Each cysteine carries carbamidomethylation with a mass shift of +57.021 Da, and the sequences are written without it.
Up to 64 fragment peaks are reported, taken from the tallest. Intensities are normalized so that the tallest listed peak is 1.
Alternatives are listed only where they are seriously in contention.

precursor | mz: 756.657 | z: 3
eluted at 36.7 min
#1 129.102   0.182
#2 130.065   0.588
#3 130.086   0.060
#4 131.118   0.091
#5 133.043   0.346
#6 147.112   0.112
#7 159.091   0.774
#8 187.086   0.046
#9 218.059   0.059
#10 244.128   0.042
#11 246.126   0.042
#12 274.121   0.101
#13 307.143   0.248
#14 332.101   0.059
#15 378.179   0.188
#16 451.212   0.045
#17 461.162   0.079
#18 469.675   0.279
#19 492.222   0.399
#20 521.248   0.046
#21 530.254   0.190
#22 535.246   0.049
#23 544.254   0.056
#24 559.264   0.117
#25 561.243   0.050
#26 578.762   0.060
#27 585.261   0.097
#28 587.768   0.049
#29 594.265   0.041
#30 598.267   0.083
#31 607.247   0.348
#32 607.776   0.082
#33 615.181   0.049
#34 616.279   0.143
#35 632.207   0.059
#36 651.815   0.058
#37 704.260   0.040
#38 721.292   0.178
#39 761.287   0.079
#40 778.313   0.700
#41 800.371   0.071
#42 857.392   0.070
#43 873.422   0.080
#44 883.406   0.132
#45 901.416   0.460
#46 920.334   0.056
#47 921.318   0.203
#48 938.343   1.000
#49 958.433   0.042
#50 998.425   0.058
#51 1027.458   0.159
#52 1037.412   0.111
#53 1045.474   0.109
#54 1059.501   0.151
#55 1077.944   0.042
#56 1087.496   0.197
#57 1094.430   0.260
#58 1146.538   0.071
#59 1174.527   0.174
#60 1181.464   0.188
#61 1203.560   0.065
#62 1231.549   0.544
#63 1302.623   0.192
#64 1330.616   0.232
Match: LCERPSGTWSGVCGNN[+0.9840]NACK
P(correct): 90%
Alternative assignments: LCERPSGTWSGVCGNNN[+0.9840]ACK (10%)
Positional isomers that this scan does not fully resolve.
Mods: deamidation on N16
Calculated monoisotopic mass: 2266.9518 Da
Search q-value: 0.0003
Assignments (best match):
#1 129.102   0.182 "y1-H2O"
#2 130.065   0.588 "?"
#3 130.086   0.060 "y1-NH3"
#4 131.118   0.091 "?"
#5 133.043   0.346 "imm C(cam)"
#6 147.112   0.112 "y1"
#7 159.091   0.774 "imm W"
#8 187.086   0.046 "?"
#9 218.059   0.059 "int(CG)"
#10 244.128   0.042 "int(SGV)"
#11 246.126   0.042 "a2"
#12 274.121   0.101 "b2"
#13 307.143   0.248 "y2"
#14 332.101   0.059 "int(CGN)"
#15 378.179   0.188 "y3"
#16 451.212   0.045 "b8++"
#17 461.162   0.079 "y8-NH3++"
#18 469.675   0.279 "y8++"
#19 492.222   0.399 "y4"
#20 521.248   0.046 "?"
#21 530.254   0.190 "?"
#22 535.246   0.049 "b9-H2O++"
#23 544.254   0.056 "b9++"
#24 559.264   0.117 "b4"
#25 561.243   0.050 "?"
#26 578.762   0.060 "b10-H2O++"
#27 585.261   0.097 "?"
#28 587.768   0.049 "b10++"
#29 594.265   0.041 "?"
#30 598.267   0.083 "?"
#31 607.247   0.348 "y5"
#32 607.776   0.082 "?"
#33 615.181   0.049 "?"
#34 616.279   0.143 "b11++"
#35 632.207   0.059 "?"
#36 651.815   0.058 "?"
#37 704.260   0.040 "y6-NH3"
#38 721.292   0.178 "y6"
#39 761.287   0.079 "y7-NH3"
#40 778.313   0.700 "y7"
#41 800.371   0.071 "b7"
#42 857.392   0.070 "?"
#43 873.422   0.080 "a8"
#44 883.406   0.132 "b8-H2O"
#45 901.416   0.460 "b8"
#46 920.334   0.056 "?"
#47 921.318   0.203 "y8-NH3"
#48 938.343   1.000 "y8"
#49 958.433   0.042 "?"
#50 998.425   0.058 "?"
#51 1027.458   0.159 "?"
#52 1037.412   0.111 "y9"
#53 1045.474   0.109 "?"
#54 1059.501   0.151 "a9"
#55 1077.944   0.042 "y19++"
#56 1087.496   0.197 "b9"
#57 1094.430   0.260 "y10"
#58 1146.538   0.071 "a10"
#59 1174.527   0.174 "b10"
#60 1181.464   0.188 "y11"
#61 1203.560   0.065 "a11"
#62 1231.549   0.544 "b11"
#63 1302.623   0.192 "a12"
#64 1330.616   0.232 "b12"

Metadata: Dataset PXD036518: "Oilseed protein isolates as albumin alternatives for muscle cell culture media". The study tests bulk oilseed protein isolates from rapeseed, cottonseed and soybean as cheap replacements for recombinant albumin in serum-free media for bovine muscle stem cells. The isolates were characterized by shotgun proteomics to relate their protein composition to their function in culture. Conditions of this sample: organism: Brassica napus; material: rapeseed protein isolate; extract: alkaline extraction, acid precipitation, soluble at pH 7.2, ultrafiltration 3 kDa. Protein cleavage by trypsin. These are HCD spectra acquired on Orbitrap Exploris 480.